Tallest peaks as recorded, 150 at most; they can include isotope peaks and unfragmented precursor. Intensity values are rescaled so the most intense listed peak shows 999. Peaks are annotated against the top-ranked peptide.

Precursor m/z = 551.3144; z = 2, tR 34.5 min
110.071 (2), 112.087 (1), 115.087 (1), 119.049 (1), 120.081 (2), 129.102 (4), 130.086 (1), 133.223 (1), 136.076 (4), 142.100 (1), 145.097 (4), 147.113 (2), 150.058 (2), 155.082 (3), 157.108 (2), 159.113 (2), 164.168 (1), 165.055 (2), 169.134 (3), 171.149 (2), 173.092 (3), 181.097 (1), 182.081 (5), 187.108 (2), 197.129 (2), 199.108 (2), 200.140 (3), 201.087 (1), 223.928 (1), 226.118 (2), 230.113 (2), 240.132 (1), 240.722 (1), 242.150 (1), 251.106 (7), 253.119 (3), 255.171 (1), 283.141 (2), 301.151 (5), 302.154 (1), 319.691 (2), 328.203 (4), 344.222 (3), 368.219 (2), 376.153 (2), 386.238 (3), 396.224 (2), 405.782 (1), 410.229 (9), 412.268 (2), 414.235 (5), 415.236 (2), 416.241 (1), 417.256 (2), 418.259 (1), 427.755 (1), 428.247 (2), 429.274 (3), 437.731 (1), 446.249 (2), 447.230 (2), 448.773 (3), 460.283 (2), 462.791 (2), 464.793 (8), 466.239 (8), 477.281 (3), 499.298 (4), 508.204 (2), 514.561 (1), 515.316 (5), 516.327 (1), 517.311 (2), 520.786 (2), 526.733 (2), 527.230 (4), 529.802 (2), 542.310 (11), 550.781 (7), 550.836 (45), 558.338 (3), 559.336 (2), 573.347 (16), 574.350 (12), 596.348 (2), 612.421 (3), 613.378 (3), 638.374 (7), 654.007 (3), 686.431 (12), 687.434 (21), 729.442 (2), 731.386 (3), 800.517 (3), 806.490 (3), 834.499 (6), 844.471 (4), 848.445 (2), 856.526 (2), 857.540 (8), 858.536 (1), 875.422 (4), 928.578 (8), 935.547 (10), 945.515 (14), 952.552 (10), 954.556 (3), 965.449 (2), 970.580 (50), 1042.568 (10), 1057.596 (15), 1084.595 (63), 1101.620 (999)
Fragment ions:
imm. R-NH3: 112.087
y1: 150.058
y2: 251.106
b5-NH3²⁺: 319.691
b5²⁺: 328.203
b6-NH3²⁺: 368.219
b7-H2O²⁺: 417.256
y4: 447.230
b4: 499.298
precursor-H2O²⁺: 542.310
b5-NH3: 638.374
y6: 731.386
b7-NH3: 834.499
y7: 844.471
b8-NH3: 935.547
y8: 945.515
b8: 952.552
precursor: 1101.620
Interpretation: RTIQRPVTM (tentative, 60%)
Measured neutral mass: 1100.614 Da
Looks chimeric with: ATAGIIGVNRK/2 at m/z 550.33, with y1 147.113, b2 173.092, b4 301.151, b5 414.235, y4 516.327, y5 573.347, y6 686.431

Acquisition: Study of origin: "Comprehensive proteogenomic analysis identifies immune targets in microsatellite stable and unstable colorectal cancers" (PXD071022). Species: Homo sapiens. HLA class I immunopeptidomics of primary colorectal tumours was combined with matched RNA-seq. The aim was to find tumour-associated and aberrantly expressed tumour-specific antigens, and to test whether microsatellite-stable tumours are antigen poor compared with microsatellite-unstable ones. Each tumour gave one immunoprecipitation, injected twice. Recorded for this sample: material: primary tumor tissue (colon); clinical group: colorectal adenocarcinoma; extract: HLA class I peptides (W6/32 immunoprecipitation). Which protease was used? None; the peptides were measured undigested. These spectra were measured on Orbitrap Ascend.